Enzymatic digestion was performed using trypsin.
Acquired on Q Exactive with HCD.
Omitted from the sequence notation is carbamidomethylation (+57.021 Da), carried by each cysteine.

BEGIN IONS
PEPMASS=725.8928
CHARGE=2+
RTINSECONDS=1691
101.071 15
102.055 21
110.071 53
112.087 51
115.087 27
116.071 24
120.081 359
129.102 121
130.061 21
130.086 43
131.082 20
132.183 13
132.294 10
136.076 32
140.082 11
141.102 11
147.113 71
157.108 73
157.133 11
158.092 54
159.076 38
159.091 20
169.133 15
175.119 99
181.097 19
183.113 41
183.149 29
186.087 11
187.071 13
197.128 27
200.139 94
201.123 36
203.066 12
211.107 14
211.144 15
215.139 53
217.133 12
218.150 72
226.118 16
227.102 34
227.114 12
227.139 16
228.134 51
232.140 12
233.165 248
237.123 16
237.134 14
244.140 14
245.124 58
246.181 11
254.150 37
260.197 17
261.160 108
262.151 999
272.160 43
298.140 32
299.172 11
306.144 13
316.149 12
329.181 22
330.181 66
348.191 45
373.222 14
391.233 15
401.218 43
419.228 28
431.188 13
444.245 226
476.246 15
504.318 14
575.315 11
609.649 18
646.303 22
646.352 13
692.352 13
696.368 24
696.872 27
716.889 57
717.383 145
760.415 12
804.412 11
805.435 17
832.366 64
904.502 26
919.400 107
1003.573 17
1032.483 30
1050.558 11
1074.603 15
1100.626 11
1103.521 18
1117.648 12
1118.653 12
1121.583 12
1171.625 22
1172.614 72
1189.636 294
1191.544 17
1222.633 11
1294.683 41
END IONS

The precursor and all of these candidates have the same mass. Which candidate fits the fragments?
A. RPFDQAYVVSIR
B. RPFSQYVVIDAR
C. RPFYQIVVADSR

The answer is C.

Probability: 99%
Labelled peaks: 101.07 (immonium Q), 112.09 (immonium R-NH3), 120.08 (immonium F), 136.08 (immonium Y), 157.11 (y1-H2O), 158.09 (y1-NH3), 159.08 (int(AD-CO)), 175.12 (y1), 187.07 (int(AD)), 203.07 (int(DS)), 237.13 (b2-NH3), 244.14 (y2-H2O), 245.12 (y2-NH3), 262.15 (y2), 431.19 (y4-NH3), 646.35 (y6), 692.35 (b5), 716.89 (parent-H2O++), 717.38 (parent-NH3++), 805.44 (b6), 904.50 (b7), 1003.57 (b8), 1050.56 (y9), 1074.60 (b9), 1171.63 (b10-H2O), 1172.61 (b10-NH3), 1189.64 (b10), 1294.68 (y11)
Looks chimeric with: FLSALSGESDPEAK (2+), giving 147.11 (y1), 218.15 (y2), 261.16 (b2), 348.19 (b3), 419.23 (b4), 444.25 (y4), 646.30 (y6), 832.37 (y8), 919.40 (y9), 1032.48 (y10), 1103.52 (y11)